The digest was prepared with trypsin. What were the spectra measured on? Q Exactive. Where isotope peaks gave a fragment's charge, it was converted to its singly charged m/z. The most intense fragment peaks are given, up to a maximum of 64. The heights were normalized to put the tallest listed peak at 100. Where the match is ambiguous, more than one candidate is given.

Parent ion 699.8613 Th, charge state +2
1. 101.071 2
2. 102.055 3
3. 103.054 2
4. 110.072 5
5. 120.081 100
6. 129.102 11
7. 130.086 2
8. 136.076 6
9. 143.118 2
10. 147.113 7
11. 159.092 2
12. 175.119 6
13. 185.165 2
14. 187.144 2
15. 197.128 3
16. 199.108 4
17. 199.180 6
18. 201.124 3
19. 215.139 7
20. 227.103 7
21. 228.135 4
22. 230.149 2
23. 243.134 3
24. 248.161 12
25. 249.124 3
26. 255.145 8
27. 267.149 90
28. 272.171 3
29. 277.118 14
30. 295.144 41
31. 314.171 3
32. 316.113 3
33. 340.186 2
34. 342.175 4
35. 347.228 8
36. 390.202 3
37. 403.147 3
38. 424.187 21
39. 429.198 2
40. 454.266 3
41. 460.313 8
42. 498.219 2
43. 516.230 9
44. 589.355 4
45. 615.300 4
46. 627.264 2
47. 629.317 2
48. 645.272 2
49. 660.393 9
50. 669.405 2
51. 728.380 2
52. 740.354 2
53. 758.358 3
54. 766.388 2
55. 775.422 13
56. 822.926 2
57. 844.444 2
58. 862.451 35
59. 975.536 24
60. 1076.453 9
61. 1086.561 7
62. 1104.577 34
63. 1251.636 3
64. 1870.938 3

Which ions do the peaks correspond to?
imm E 102.055
imm F 120.081
y1-18 129.102
y1-17 130.086
y1 147.113
internal LS 201.124
internal EL-28 215.139
y2-18 230.149
internal EL 243.134
y2 248.161
internal FE-28 249.124
a2 267.149
internal FE 277.118
b2 295.144
internal AEL 314.171
internal DAE 316.113
y3 347.228
internal FEL 390.202
internal SDAE 403.147
b3 424.187
internal DAEL 429.198
y4 460.313
y5 589.355
y6 660.393
y7 775.422
y8-18 844.444
y8 862.451
y9 975.536
y10-18 1086.561
y10 1104.577
y11 1251.636

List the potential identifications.
FFELSDAELVTK
Est. probability: 99%

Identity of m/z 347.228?
Assignment for m/z 347.228: y3, i.e. the last 3 residues (VTK), charge 1+.

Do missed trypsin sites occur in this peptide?
Missed sites: 0.